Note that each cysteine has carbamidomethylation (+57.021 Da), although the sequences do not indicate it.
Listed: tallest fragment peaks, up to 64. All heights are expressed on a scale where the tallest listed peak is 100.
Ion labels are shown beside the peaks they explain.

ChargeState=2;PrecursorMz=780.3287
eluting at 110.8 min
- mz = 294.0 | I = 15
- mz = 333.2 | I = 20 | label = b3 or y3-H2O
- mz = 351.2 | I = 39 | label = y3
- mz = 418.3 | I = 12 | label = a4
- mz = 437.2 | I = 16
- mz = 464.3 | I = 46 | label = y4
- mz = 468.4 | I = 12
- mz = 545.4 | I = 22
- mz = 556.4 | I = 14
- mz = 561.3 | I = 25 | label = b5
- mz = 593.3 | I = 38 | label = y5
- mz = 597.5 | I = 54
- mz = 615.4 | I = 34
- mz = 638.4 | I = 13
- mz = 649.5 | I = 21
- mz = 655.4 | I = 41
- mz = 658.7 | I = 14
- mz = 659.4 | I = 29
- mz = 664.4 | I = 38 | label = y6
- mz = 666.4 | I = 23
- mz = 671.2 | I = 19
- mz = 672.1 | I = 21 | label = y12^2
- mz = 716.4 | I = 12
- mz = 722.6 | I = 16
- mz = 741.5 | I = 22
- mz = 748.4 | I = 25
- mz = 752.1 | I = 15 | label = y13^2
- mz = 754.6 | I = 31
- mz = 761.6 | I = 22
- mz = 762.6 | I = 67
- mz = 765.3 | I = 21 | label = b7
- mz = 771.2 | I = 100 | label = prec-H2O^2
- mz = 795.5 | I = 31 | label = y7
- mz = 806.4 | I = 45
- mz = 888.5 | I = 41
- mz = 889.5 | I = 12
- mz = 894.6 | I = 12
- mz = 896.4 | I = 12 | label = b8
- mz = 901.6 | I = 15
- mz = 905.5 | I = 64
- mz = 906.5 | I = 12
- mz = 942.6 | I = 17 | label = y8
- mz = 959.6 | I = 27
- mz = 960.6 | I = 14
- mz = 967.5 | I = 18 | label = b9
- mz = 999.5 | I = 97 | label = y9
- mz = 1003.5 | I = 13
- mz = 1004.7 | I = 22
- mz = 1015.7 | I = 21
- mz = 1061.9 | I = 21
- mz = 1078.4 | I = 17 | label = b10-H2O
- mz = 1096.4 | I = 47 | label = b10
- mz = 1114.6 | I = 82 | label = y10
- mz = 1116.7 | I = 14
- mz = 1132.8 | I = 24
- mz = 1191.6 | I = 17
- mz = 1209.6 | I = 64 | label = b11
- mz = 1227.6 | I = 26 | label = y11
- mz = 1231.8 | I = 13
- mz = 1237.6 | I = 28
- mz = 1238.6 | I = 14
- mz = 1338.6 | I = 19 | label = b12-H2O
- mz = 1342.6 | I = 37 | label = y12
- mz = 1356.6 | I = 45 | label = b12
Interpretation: GCDLDGM(ox)MAEIFGK
Estimated confidence: high
Runners-up: none
PTMs: oxidation on M7; Formula: C64H102N16O23S3; Calculated monoisotopic mass: 1558.6466 Da; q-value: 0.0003; Observed mass: 1558.643 Da; Order not shown by the fragments: G13-K14

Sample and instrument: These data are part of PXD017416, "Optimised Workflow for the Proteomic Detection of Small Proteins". The biological material was derived from Bacillus subtilis subsp. subtilis str. 168. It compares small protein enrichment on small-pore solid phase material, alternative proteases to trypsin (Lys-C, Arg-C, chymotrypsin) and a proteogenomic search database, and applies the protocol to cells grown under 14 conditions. Experimental condition: strain: 168 trp+; material: cells; extract: trypsin digest; method: LTQ Orbitrap Elite, CID. The protein sample was treated with trypsin for digestion. Fragmentation technique: CID. Fragment masses are of low resolution, good to about 0.5 m/z.